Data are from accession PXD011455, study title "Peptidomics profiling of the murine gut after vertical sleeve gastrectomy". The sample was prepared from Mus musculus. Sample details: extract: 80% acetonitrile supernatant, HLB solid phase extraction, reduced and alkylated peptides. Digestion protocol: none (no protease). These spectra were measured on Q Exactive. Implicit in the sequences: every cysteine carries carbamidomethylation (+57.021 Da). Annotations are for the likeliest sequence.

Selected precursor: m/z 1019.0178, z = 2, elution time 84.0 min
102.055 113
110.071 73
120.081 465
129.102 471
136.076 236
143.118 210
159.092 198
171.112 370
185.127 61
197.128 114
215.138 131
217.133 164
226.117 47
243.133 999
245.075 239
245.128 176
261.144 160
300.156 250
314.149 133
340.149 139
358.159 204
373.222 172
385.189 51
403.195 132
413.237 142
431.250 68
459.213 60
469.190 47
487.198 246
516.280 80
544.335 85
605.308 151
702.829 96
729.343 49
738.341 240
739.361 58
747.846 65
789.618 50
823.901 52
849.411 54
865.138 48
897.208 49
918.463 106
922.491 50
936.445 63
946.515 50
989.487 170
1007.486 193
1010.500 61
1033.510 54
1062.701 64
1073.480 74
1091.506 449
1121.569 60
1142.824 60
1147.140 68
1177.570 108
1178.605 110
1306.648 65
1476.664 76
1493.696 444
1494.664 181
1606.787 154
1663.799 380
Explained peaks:
261.14,y(2)
431.25,y(4)
544.34,y(5)
946.52,y(9)
1178.61,y(11)
245.08,b(2)
358.16,b(3)
487.20,b(4)
1091.51,b(9)
1493.70,b(13)
1606.79,b(14)
1663.80,b(15)
243.13,y(2)-H2O
413.24,y(4)-H2O
340.15,b(3)-H2O
469.19,b(4)-H2O
1073.48,b(9)-H2O
702.83,b(12)-H2O++
1476.66,b(13)-NH3
738.34,b(13)-H2O++
823.90,b(15)-NH3++
102.06,a(1)
1010.50,parent-NH3++
143.12,internal IG-CO
171.11,internal IG
185.13,internal AI
217.13,internal PF-CO
245.13,internal PF
300.16,internal GLE
373.22,internal PFK
403.20,internal PFSA
516.28,internal PFSAI
605.31,internal PFKMT
120.08,imm(F)
Best candidate: EDLEPFKMTPFSAIGLEL (very strong)
Modifications: none
Mass error: +1.7 ppm
Backbone bonds with an ion: 9 of 17
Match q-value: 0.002
From protein: Calnexin (Canx, P35564)
Protein's organism: Mus musculus
Measured neutral mass: 2036.021 Da